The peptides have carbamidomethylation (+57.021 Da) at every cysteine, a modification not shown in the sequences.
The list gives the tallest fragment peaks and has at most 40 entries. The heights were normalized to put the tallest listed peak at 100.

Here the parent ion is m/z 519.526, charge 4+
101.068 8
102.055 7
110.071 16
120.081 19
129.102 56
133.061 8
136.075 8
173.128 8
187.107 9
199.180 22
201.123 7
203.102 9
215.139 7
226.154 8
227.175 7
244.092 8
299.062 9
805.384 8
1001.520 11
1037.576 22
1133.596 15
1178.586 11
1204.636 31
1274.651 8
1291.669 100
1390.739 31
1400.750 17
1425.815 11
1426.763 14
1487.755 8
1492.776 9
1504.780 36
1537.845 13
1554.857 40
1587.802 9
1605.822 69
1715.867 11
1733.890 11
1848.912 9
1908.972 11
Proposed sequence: ILDQTNVSAAAQRRKMCL (prob. 0.90)
Modifications: only the fixed ones | Monoisotopic mass: 2074.0776 Da | Backbone bonds with an ion: 8 of 17 | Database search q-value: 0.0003 | Protein match: Heterogeneous nuclear ribonucleoprotein U (Hnrnpu, Q8VEK3) | Residues: 554-571 | Observed mass: 2074.075 Da | Stretches of unproven order: A10-L18
Annotation: 187.11 = int(VS) | 199.18 = a2 | 227.18 = b2 | 244.09 = int(DQ) | 1133.60 = y9 | 1204.64 = y10 | 1274.65 = y11-NH3 | 1291.67 = y11 | 1390.74 = y12 | 1487.76 = y13-NH3 | 1504.78 = y13 | 1605.82 = y14 | 1715.87 = y15-H2O | 1733.89 = y15 | 1848.91 = y16

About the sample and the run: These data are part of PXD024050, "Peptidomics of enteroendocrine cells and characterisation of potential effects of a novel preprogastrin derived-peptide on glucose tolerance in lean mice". Organism of origin: Mus musculus. Digestion enzyme: none used. Recorded on Q Exactive.